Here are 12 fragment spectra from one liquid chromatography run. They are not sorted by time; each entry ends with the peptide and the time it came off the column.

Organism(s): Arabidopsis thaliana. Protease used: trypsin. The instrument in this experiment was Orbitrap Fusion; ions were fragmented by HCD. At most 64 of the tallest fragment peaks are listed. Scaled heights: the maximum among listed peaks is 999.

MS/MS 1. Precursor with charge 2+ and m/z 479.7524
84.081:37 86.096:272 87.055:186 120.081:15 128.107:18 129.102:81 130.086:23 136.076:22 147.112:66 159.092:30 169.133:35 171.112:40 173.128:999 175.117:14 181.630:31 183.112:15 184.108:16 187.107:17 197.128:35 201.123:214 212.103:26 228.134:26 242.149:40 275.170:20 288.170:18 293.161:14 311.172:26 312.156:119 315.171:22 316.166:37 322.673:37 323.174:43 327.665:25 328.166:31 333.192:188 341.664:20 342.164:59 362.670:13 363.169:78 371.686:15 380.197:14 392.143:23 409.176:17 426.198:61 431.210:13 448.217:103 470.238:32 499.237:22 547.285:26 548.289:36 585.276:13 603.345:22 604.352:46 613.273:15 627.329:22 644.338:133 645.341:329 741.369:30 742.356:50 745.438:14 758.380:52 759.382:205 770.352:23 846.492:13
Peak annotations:
147.112: y1 +K
333.192: y2 +W
448.217: y3 +D
547.285: y4 +V
644.338: y5 +P
322.673: y5²⁺
758.380: y6 +N
201.123: b2 +SL
129.102: y1-H2O
130.086: y1-NH3
316.166: y2-NH3
183.112: b2-H2O
173.128: a2
169.133: internal PV-CO
184.108: internal NP-CO
197.128: internal PV
212.103: internal NP
228.134: internal LN
311.172: internal NPV
312.156: internal PVD
426.198: internal NPVD
84.081: immonium K-NH3
86.096: immonium L/I
87.055: immonium N
159.092: immonium W
Plausible peptides:
  SLNPVDWK (99%)
tR = 58.2 min

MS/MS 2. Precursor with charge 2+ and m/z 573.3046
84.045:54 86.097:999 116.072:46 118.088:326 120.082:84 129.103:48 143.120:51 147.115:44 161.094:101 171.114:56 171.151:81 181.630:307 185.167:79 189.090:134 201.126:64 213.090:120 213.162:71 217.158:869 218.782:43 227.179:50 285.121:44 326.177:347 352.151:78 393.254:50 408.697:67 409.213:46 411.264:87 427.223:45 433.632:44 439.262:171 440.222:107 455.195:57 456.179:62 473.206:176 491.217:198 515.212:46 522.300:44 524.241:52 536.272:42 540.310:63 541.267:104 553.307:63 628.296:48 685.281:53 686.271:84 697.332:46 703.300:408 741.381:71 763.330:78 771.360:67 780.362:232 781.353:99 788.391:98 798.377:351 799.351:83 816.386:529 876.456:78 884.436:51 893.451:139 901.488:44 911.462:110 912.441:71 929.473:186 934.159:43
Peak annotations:
118.088: y1 +V
217.158: y2 +V
189.090: b2 +TS
491.217: b5 +STN
703.300: b7 +PD
816.386: b8 +L
929.473: b9 +I
473.206: b5-H2O
686.271: b7-NH3
798.377: b8-H2O
911.462: b9-H2O
912.441: b9-NH3
161.094: a2
788.391: a8
185.167: internal IV-CO
213.090: internal PD
213.162: internal IV
227.179: internal LI
326.177: internal PDL
439.262: internal PDLI
440.222: internal NPDL
86.097: immonium L/I
Plausible peptides:
  TSSTNPDLIVV (99%)
tR = 82.6 min

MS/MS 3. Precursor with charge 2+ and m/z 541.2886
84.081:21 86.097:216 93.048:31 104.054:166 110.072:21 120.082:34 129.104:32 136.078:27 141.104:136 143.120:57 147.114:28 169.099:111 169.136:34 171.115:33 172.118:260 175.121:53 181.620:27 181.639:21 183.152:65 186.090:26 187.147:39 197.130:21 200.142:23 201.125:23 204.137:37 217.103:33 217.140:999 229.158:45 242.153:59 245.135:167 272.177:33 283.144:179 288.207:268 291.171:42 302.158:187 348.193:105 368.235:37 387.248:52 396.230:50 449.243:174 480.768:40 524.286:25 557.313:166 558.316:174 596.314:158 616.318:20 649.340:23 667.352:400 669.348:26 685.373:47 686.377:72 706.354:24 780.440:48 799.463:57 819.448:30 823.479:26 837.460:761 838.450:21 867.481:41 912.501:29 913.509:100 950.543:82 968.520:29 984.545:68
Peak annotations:
147.114: y1 +K
204.137: y2 +G
291.171: y3 +S
348.193: y4 +G
449.243: y5 +T
596.314: y6 +F
667.352: y7 +A
780.440: y8 +I
837.460: y9 +G
950.543: y10 +I
245.135: b2 +MI
302.158: b3 +G
129.104: y1-H2O
649.340: y7-H2O
819.448: y9-H2O
217.140: a2
143.120: internal IG-CO
171.115: internal IG
242.153: internal GIA
84.081: immonium K-NH3
86.097: immonium L/I
104.054: immonium M
120.082: immonium F
Plausible peptides:
  MIGIAFTGSGK (99%)
tR = 68.6 min

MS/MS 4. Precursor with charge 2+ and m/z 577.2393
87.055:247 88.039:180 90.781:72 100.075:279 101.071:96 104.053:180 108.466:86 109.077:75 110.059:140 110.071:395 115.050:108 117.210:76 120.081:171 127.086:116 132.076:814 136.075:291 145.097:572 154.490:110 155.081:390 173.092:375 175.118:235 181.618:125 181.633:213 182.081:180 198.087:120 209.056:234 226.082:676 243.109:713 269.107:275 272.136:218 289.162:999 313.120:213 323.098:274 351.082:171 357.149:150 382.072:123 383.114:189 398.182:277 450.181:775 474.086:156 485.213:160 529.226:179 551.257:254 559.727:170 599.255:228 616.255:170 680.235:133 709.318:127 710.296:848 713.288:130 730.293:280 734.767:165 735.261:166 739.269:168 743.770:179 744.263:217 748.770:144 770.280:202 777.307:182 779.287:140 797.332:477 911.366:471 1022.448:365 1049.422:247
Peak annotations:
182.081: y1 +Y
313.120: y2 +M
450.181: y3 +H
710.296: y5 +PY
797.332: y6 +S
911.366: y7 +N
243.109: b2 +NQ
357.149: b3 +N
226.082: b2-NH3
87.055: a1
398.182: internal PYH
485.213: internal SPYH
101.071: immonium Q
104.053: immonium M
110.071: immonium H
136.075: immonium Y
Plausible peptides:
  NQNSPYHMY (99%)
tR = 35.5 min

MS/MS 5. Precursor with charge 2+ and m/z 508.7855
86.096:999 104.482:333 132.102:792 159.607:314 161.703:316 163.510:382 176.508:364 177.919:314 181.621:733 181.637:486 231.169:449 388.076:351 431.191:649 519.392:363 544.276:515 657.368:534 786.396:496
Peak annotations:
132.102: y1 +L
231.169: y2 +V
544.276: b5
657.368: b6 +I
786.396: b7 +E
431.191: internal PFGE
86.096: immonium L/I
Plausible peptides:
  LPFGEIEVL (99%)
tR = 112.1 min

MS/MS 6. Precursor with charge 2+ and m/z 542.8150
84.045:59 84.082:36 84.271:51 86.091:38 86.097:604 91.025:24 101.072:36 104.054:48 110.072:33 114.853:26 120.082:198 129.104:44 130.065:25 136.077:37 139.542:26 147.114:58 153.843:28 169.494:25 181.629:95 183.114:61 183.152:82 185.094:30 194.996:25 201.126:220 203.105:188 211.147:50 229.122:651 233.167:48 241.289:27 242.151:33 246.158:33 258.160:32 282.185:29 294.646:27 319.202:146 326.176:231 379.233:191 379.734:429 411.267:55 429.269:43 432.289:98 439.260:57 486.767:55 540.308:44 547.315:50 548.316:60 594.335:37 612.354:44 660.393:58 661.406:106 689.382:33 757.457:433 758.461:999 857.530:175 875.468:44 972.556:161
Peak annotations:
147.114: y1 +K
319.202: y3 +TA
432.289: y4 +I
547.315: y5 +D
660.393: y6 +L
757.457: y7 +P
379.233: y7²⁺
229.122: b2 +ID
129.104: y1-H2O
201.126: a2
326.176: internal PLD
439.260: internal PLDI
540.308: internal PLDIT
84.082: immonium K-NH3
86.097: immonium L/I
Plausible peptides:
  IDVPLDITAK (99%)
tR = 79.6 min

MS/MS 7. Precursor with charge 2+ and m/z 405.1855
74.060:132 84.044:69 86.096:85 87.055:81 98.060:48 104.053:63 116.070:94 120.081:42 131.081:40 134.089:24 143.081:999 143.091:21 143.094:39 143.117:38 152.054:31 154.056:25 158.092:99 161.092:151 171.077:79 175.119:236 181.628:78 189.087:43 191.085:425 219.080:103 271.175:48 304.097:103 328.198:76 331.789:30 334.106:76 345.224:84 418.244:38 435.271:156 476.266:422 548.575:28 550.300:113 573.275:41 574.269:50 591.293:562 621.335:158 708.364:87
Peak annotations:
175.119: y1 +R
345.224: y3 +GL
476.266: y4 +M
591.293: y5 +D
219.080: b2 +SM
334.106: b3 +D
158.092: y1-NH3
271.175: y2-NH3
328.198: y3-NH3
573.275: y5-H2O
574.269: y5-NH3
191.085: a2
304.097: internal DMG
86.096: immonium L/I
104.053: immonium M
Plausible peptides:
  SMDMGLR (95%)
tR = 35.7 min

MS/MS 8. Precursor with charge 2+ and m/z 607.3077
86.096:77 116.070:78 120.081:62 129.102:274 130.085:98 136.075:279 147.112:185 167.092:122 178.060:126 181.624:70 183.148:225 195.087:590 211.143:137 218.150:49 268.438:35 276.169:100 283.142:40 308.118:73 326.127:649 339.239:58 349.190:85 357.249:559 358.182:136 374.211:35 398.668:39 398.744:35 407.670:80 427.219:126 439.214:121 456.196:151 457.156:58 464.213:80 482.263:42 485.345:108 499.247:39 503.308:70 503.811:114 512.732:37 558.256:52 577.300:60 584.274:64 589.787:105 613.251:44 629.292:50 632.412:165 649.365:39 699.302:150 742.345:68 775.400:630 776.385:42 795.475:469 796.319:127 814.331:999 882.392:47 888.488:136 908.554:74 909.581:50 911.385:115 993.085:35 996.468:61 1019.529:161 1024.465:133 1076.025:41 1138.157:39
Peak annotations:
147.112: y1 +K
218.150: y2 +A
349.190: y3 +M
464.213: y4 +D
577.300: y5 +L
775.400: y7 +PT
888.488: y8 +I
1019.529: y9 +M
195.087: b2 +GH
326.127: b3 +M
439.214: b4 +I
996.468: b9
129.102: y1-H2O
130.085: y1-NH3
308.118: b3-H2O
167.092: a2
427.219: internal PTLD
558.256: internal PTLDM
629.292: internal PTLDMA
86.096: immonium L/I
Plausible peptides:
  GHMIPTLDMAK (99%)
tR = 57.3 min

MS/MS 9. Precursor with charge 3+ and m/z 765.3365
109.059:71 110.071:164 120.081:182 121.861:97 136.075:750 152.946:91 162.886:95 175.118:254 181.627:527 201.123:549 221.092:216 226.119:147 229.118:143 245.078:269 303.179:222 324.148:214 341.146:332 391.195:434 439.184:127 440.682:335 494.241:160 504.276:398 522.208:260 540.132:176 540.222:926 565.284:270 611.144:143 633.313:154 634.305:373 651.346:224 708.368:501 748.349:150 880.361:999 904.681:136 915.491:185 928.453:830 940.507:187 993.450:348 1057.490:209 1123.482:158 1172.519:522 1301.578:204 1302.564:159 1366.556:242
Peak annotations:
175.118: y1 +R
391.195: y3 +SE
504.276: y4 +L
651.346: y5 +F
708.368: y6 +G
928.453: y8 +YG
1057.490: y9 +E
1172.519: y10 +D
1301.578: y11 +E
324.148: b2 +HW
540.222: b4 +DT
880.361: b7 +PQD
440.682: b7²⁺
993.450: b8 +L
1366.556: b11 +EDE
522.208: b4-H2O
201.123: internal LS
221.092: internal YG
226.119: internal PQ
229.118: internal DL
245.078: internal ED
341.146: internal PQD
110.071: immonium H
120.081: immonium F
136.075: immonium Y
Plausible peptides:
  HWDTPQDLEDEYGGFLSER (99%)
tR = 101.8 min

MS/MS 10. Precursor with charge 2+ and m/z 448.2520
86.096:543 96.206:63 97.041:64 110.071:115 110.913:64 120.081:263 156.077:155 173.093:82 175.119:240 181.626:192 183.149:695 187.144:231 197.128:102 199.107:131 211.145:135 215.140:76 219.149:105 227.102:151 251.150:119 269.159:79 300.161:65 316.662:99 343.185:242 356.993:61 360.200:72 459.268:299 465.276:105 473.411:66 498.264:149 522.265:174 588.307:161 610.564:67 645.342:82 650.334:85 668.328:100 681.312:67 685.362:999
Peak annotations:
175.119: y1 +R
360.200: y3 +GQ
459.268: y4 +V
588.307: y5 +E
685.362: y6 +P
343.185: y6²⁺
211.145: b2 +PL
668.328: y6-NH3
183.149: a2
199.107: internal PE-CO
227.102: internal PE
86.096: immonium L/I
Plausible peptides:
  PLPEVGQR (99%)
tR = 32.4 min

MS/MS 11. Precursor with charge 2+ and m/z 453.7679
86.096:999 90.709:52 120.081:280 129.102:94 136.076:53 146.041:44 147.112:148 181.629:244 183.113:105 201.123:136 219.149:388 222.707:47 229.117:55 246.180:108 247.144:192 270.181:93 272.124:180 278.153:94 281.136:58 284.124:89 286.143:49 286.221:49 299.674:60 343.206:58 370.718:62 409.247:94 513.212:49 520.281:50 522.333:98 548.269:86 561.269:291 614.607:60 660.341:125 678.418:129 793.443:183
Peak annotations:
147.112: y1 +K
246.180: y2 +V
409.247: y3 +Y
522.333: y4 +L
678.418: y6 +GV
793.443: y7 +D
229.117: b2 +ID
286.143: b3 +G
129.102: y1-H2O
201.123: a2
270.181: internal GVL
272.124: internal DGV
86.096: immonium L/I
136.076: immonium Y
Plausible peptides:
  IDGVLYVK (99%)
tR = 53.6 min

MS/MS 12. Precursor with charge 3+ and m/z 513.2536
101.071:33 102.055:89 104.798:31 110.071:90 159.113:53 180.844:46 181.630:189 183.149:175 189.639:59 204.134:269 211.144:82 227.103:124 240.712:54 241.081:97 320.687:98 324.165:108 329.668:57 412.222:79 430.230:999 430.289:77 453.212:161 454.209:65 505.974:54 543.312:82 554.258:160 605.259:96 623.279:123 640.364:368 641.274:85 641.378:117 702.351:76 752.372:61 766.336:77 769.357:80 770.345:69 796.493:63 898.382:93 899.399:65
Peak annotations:
204.134: y2 +GK
430.230: y4 +PE
543.312: y5 +L
640.364: y6 +P
320.687: y6²⁺
324.165: b3 +SVH
453.212: b4 +E
554.258: b5 +T
769.357: b7 +SQ
898.382: b8 +E
412.222: y4-H2O
752.372: y7-NH3
623.279: b6-H2O
159.113: a2
183.149: internal PL-CO
211.144: internal PL
227.103: internal EP
101.071: immonium Q
102.055: immonium E
110.071: immonium H
Plausible peptides:
  SVHETSQEPLPEGK (99%)
tR = 23.2 min